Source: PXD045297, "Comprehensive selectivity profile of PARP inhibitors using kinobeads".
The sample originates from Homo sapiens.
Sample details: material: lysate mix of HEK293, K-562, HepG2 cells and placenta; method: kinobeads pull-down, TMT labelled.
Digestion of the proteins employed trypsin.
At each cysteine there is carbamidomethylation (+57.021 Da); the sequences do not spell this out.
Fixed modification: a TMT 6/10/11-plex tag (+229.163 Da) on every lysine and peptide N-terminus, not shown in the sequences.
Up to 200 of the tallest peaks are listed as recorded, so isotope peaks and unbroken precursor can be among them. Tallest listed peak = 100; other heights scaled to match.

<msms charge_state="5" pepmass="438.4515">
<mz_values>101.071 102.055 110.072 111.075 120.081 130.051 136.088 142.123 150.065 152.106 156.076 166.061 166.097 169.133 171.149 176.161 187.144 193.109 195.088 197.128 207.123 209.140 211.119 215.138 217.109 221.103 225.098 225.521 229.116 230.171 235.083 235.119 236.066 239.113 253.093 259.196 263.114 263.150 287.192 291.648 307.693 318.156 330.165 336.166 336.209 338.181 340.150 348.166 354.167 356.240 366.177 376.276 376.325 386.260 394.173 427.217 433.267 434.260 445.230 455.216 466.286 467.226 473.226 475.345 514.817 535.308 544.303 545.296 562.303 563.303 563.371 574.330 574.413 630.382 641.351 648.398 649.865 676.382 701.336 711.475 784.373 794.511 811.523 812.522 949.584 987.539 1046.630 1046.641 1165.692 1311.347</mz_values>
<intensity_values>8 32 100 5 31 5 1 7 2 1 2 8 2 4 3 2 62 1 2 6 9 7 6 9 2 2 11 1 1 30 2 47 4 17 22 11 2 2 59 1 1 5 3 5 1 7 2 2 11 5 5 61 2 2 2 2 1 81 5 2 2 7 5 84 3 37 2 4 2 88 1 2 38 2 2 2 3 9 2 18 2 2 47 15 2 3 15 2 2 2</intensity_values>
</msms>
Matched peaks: 102.055: Imm-E, 110.072: Imm-H, 111.075: Imm-H iso1, 120.081: Imm-F, 187.144: int LT-CO, 197.128: int LT-H2O, 207.123: int HP-CO, 211.119: int HT-CO, 215.138: int LT, 221.103: int HT-H2O, 225.098: int DH-CO, 229.116: int ID, 230.171: intact tag, 235.119: int HP, 239.113: int HT, 253.093: int DH, 259.196: a1, 287.192: b1, 318.156: int PHT-H2O, 330.165: int TID, 336.166: int PHT, 338.181: int THV, 356.240: y4^2, 366.177: int IDH, 376.276: y1, 434.260: b2, 466.286: y6-H2O^2, 467.226: int TIDH, 473.226: int HPHT, 475.345: y2, 514.817: y7-H2O^2, 535.308: a3, 545.296: b3-H2O, 563.303: b3, 574.413: y3, 641.351: y9-NH3^2, 649.865: y9^2, 676.382: b4, 711.475: y4, 794.511: y5-H2O, 949.584: y6, 987.539: b7-H2O, 1046.630: y7, 1165.692: y8-H2O
Plausible peptides:
1. GFELTIDHPHTHVVK, probability 99%
Formula: C95[13C]8H160N24[15N]2O26
Bond coverage: 11 of 14
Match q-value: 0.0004
Protein match: Cyclin-T1 (CCNT1, O60563)
Residues: 145-159
Measured neutral mass: 2187.221 Da
Residues whose order the peaks leave open: T5-I6, D7-H8, H10-T11